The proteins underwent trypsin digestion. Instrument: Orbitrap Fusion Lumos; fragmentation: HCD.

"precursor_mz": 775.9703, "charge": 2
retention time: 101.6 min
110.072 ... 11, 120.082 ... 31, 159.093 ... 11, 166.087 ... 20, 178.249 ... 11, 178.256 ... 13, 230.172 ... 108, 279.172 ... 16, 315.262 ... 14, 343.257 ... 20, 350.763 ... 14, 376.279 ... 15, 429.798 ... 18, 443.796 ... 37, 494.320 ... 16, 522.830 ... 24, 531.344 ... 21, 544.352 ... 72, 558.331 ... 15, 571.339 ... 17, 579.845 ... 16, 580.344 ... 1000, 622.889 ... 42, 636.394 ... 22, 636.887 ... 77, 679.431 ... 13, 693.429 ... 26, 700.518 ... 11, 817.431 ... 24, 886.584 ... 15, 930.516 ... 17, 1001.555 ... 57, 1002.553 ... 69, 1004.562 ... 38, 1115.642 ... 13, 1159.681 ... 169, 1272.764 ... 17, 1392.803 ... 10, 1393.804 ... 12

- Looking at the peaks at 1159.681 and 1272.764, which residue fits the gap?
  The observed gap, 113.083, agrees with the residue mass of leucine or isoleucine (L/I), 113.084.

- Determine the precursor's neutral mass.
  Evaluating 2 × (m/z − 1.00728) gives 1549.926 Da.

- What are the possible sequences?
  #1 (tmt)-LK(tmt)GETGDILF [99%]

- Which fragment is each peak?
  166.087 (y1) | 279.172 (y2) | 343.257 (b1) | 700.518 (b2) | 886.584 (b4) | 494.320 (b5²⁺) | 522.830 (b6²⁺) | 1159.681 (b7) | 580.344 (b7²⁺) | 1272.764 (b8) | 636.887 (b8²⁺) | 693.429 (b9²⁺) | 571.339 (b7-H2O²⁺) | 315.262 (a1) | 120.082 (imm. F) | 230.172 (whole tag)

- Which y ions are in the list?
  y1 and y2.

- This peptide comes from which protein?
  Aspartate--tRNA(Asp/Asn) ligase (aspS, B8FQR6), residues 384 to 393.

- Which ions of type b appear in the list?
  b1, b2, b4, b5, b6, b7, b8 and b9.

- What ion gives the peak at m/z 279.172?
  The signal at m/z 279.172 corresponds to y2, namely the last 2 residues (LF), charge 1+.